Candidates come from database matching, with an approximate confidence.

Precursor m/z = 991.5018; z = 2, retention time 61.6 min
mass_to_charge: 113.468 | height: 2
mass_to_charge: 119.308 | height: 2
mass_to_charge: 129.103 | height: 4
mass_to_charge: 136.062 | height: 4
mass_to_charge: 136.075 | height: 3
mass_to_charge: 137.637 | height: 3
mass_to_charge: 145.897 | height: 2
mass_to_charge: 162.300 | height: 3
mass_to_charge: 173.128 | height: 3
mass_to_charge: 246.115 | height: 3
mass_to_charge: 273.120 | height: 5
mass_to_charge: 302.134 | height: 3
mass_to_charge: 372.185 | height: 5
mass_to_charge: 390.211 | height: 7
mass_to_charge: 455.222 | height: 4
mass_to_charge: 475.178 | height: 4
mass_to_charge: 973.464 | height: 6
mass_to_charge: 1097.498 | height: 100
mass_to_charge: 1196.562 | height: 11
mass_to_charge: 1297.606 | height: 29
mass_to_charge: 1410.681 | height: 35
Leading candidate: TVSNAVITVPAYFNDSQR (0.90)
Modifications: none
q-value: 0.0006
Taxon: Apis mellifera
Measured neutral mass: 1980.989 Da
Order not shown by the fragments: T1-V6, P10-D15, S16-R18
Fragment annotation: y9 1097.498, y12 1410.681, y11 1297.606, y10 1196.562, y3 390.211, internal-VSNA 372.185, internal-SNA 273.120, b5-H2O 455.222, a2 173.128, Imm-Y 136.075

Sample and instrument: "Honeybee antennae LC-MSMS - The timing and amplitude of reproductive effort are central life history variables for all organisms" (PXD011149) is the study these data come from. Sample species: Apis mellifera. Peptides were generated by digestion with trypsin. The mass spectrometer was Q Exactive.